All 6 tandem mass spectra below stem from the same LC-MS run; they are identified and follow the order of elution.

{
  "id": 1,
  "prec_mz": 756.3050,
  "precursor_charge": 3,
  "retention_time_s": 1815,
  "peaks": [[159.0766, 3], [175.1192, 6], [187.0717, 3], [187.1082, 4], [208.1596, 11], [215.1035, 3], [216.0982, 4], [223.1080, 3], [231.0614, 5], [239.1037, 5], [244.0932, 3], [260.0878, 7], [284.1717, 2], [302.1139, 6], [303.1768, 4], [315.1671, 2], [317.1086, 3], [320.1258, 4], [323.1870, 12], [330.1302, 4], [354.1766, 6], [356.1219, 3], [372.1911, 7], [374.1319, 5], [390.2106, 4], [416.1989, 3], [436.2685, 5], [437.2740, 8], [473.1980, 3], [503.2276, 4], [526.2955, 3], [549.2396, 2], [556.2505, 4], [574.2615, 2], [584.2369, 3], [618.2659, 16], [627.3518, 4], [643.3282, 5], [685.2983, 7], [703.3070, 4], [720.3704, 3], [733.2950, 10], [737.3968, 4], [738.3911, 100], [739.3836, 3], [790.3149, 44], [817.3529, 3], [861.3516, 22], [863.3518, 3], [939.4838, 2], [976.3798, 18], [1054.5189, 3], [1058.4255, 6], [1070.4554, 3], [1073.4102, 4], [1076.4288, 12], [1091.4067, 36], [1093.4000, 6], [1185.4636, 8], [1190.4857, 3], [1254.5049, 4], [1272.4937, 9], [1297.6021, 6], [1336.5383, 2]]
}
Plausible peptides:
* EK[+114.0429]MAEGGSGDVDDAGDC[+125.0477]SGAR at M+1 | fairly high, 90%
Assigned peaks: 159.0766 = internal EG-CO | 175.1192 = y1 | 187.0717 = internal EG | 187.1082 = internal DV-CO | 215.1035 = internal DV | 216.0982 = internal SGA | 231.0614 = internal DD | 244.0932 = internal EGG | 260.0878 = internal SGD | 303.1768 = y3 | 317.1086 = internal GSGD | 330.1302 = internal DVD | 354.1766 = b2-H2O | 372.1911 = b2 | 390.2106 = y4 | 503.2276 = b3 | 556.2505 = b4-H2O | 574.2615 = b4 | 618.2659 = y5 | 685.2983 = b5-H2O | 703.3070 = b5 | 733.2950 = y6 | 790.3149 = y7 | 817.3529 = b7 | 861.3516 = y8 | 976.3798 = y9 | 1058.4255 = b10-H2O | 1076.4288 = b10 | 1091.4067 = y10 | 1190.4857 = y11

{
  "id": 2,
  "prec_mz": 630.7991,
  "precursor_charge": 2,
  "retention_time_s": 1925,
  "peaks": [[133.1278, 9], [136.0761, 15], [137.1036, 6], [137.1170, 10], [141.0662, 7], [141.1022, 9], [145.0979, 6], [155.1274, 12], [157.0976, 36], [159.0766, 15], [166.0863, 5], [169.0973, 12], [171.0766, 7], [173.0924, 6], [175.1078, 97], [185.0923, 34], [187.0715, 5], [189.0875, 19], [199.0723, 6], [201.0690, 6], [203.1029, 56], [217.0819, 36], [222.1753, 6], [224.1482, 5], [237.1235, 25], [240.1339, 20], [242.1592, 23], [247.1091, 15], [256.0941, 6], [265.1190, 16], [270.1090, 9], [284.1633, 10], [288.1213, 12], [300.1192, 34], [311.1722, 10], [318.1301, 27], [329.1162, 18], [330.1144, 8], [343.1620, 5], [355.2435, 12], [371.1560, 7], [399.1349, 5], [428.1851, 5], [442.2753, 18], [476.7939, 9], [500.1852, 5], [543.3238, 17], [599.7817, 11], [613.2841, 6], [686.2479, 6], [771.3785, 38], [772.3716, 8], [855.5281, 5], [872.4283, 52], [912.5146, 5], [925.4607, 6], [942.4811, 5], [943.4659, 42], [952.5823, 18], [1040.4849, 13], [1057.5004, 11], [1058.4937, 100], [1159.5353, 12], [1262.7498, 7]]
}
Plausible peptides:
* TTDATC[+125.0477]TSLSK[+8.0142] | fairly high, 90%
Assigned peaks: 137.1170 = y1-H2O | 145.0979 = internal AT-CO | 155.1274 = y1 | 159.0766 = internal DA-CO | 171.0766 = internal TS-H2O | 173.0924 = internal AT | 175.1078 = a2 | 185.0923 = b2-H2O | 187.0715 = internal DA | 189.0875 = internal TS | 199.0723 = internal TD-H2O | 203.1029 = b2 | 217.0819 = internal TD | 224.1482 = y2-H2O | 242.1592 = y2 | 270.1090 = internal TDA-H2O | 288.1213 = internal TDA | 300.1192 = b3-H2O | 318.1301 = b3 | 330.1144 = internal TC[+125.0477] | 355.2435 = y3 | 371.1560 = b4-H2O | 442.2753 = y4 | 543.3238 = y5 | 771.3785 = y6 | 872.4283 = y7 | 925.4607 = y8-H2O | 943.4659 = y8 | 1040.4849 = y9-H2O | 1058.4937 = y9 | 1159.5353 = y10

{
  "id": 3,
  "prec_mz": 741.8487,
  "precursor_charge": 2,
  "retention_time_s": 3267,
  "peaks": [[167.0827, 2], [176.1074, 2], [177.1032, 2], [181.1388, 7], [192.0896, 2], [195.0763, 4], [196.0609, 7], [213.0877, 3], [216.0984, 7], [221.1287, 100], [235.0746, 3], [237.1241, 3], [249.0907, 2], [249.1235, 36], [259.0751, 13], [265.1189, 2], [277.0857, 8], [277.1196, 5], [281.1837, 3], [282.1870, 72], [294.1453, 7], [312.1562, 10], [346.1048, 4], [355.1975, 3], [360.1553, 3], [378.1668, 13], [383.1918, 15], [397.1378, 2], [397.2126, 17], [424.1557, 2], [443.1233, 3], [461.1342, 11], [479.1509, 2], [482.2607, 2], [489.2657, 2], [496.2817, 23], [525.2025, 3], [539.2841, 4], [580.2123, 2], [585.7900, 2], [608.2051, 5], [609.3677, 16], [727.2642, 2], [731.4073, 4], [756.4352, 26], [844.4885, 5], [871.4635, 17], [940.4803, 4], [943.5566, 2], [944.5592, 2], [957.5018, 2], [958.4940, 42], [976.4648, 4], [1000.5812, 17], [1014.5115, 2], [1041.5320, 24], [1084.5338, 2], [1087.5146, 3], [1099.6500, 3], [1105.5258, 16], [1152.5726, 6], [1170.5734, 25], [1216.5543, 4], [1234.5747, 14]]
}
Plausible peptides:
* TFEM[Oxidation]SDFIVDTR[Label:13C(6)] | high, 99%
Matched intensity: 76%
Assigned peaks: 181.1388 = y1 | 221.1287 = a2 | 235.0746 = internal M[Oxidation]S | 249.0907 = internal EM[Oxidation]-CO | 249.1235 = b2 | 259.0751 = internal EM[Oxidation]-H2O | 277.0857 = internal EM[Oxidation] | 277.1196 = internal FE | 282.1870 = y2 | 360.1553 = b3-H2O | 378.1668 = b3 | 397.2126 = y3 | 424.1557 = internal FEM[Oxidation] | 496.2817 = y4 | 525.2025 = b4 | 609.3677 = y5 | 727.2642 = b6 | 756.4352 = y6 | 871.4635 = y7 | 940.4803 = y8-H2O | 958.4940 = y8 | 1041.5320 = y9-CH4SO | 1087.5146 = y9-H2O | 1105.5258 = y9 | 1170.5734 = y10-CH4SO | 1216.5543 = y10-H2O | 1234.5747 = y10

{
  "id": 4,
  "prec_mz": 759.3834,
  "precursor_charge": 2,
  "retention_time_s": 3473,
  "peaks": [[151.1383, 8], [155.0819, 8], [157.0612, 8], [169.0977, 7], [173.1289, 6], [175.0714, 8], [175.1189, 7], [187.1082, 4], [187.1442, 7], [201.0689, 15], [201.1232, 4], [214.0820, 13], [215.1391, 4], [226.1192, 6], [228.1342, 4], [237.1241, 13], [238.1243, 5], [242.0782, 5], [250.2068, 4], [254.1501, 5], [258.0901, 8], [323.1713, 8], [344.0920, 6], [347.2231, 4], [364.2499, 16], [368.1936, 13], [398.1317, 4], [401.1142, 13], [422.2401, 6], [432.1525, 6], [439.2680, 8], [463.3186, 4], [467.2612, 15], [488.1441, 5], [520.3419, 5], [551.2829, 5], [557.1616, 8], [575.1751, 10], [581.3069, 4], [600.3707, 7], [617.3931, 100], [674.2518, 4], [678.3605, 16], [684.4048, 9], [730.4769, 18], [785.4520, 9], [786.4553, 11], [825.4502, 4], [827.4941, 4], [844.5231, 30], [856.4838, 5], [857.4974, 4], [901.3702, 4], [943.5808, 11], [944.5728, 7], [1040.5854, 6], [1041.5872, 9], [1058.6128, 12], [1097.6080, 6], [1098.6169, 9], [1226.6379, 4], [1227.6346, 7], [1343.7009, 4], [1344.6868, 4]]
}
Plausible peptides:
* SSGC[+125.0477]DVNLPGVNVK[+4.0251] | fairly high, 90%
Assigned peaks: 151.1383 = y1 | 155.0819 = internal PG | 157.0612 = b2-H2O | 175.0714 = b2 | 214.0820 = b3-H2O | 228.1342 = internal NL | 250.2068 = y2 | 254.1501 = internal PGV | 344.0920 = internal C[+125.0477]D | 347.2231 = y3-NH3 | 364.2499 = y3 | 368.1936 = internal PGVN | 401.1142 = internal GC[+125.0477]D | 463.3186 = y4 | 467.2612 = internal PGVNV | 488.1441 = internal SGC[+125.0477]D | 520.3419 = y5 | 557.1616 = b5-H2O | 575.1751 = b5 | 600.3707 = y6-NH3 | 617.3931 = y6 | 674.2518 = b6 | 730.4769 = y7 | 827.4941 = y8-NH3 | 844.5231 = y8 | 901.3702 = b8 | 943.5808 = y9 | 1040.5854 = y10-H2O | 1041.5872 = y10-NH3 | 1058.6128 = y10 | 1343.7009 = y12

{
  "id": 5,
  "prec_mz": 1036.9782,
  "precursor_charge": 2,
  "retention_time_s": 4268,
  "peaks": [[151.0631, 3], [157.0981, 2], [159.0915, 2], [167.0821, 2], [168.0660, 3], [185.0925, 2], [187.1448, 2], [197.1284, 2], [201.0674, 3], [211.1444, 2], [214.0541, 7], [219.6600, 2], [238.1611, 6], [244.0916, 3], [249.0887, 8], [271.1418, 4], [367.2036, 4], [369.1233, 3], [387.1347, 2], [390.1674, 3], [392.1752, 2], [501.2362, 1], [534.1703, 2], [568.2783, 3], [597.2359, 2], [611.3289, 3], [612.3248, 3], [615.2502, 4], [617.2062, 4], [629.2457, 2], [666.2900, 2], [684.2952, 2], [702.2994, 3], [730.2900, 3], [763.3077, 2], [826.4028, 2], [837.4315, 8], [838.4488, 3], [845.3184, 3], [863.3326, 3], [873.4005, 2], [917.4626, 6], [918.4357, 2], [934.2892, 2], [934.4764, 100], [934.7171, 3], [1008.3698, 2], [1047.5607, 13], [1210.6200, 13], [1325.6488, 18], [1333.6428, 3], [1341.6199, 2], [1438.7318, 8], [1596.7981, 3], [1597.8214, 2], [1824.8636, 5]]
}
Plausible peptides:
* TM[+15.9949]C[+125.0477]GTLDYLPPEMIEGR[+6.0201] | fairly high, 90%
Assigned peaks: 185.0925 = b2-CH4SO | 211.1444 = internal LP | 238.1611 = y2 | 249.0887 = b2 | 367.2036 = y3 | 369.1233 = internal C[+125.0477]GT-H2O | 387.1347 = internal C[+125.0477]GT | 534.1703 = b4 | 568.2783 = internal PPEMI | 611.3289 = y5 | 617.2062 = b5-H2O | 730.2900 = b6-H2O | 837.4315 = y7 | 845.3184 = b7-H2O | 863.3326 = b7 | 917.4626 = y8-NH3 | 934.4764 = y8 | 1008.3698 = b8-H2O | 1047.5607 = y9 | 1210.6200 = y10 | 1325.6488 = y11 | 1438.7318 = y12 | 1596.7981 = y14 | 1824.8636 = y15

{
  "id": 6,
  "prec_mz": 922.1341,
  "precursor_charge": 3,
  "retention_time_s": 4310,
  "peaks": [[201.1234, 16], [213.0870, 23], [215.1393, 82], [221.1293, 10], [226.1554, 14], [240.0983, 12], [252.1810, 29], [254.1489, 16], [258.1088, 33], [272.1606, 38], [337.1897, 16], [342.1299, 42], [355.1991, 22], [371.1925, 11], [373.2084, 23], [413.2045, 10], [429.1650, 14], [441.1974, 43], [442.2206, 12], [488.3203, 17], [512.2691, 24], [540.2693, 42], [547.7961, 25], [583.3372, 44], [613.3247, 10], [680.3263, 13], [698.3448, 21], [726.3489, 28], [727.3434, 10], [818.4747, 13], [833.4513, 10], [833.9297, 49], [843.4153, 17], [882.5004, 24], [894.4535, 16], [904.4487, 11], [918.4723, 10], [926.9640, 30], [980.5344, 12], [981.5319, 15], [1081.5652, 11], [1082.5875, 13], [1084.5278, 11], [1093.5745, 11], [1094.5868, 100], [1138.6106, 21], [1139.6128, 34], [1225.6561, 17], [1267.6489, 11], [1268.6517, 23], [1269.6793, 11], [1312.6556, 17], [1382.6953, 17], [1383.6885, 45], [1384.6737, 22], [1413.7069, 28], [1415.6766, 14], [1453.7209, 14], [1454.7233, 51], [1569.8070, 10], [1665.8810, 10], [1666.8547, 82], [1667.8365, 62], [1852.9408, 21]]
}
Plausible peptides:
* TLGTPDEVVWPGVTSMPDYK[Label:13C(6)15N(2)]PSFPK[Label:13C(6)15N(2)] | high, 99%
Matched intensity: 58%
Assigned peaks: 201.1234 = internal VT | 213.0870 = internal PD | 215.1393 = b2 | 252.1810 = y2 | 254.1489 = b3-H2O | 272.1606 = b3 | 342.1299 = internal PDE | 355.1991 = b4-H2O | 373.2084 = b4 | 441.1974 = internal PDEV | 540.2693 = internal PDEVV | 547.7961 = y9++ | 583.3372 = y5 | 613.3247 = y10++ | 698.3448 = y12-H2O++ | 726.3489 = internal PDEVVW | 833.9297 = y15++ | 882.5004 = y7 | 894.4535 = b9-H2O | 926.9640 = y16++ | 1081.5652 = y19-H2O++ | 1094.5868 = y9 | 1312.6556 = y11 | 1382.6953 = prec++ | 1413.7069 = y12 | 1569.8070 = y14 | 1666.8547 = y15 | 1852.9408 = y16

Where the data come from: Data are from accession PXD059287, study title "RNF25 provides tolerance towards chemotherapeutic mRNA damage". The biological source of the sample is Homo sapiens. Conditions of this sample: strain: HAP1; material: cells; dose: 5 µM; time: 4 hours; extract: diGly (ubiquitin remnant) peptide enrichment. The proteins had been digested by trypsin. Acquisition: HCD on Q Exactive Plus.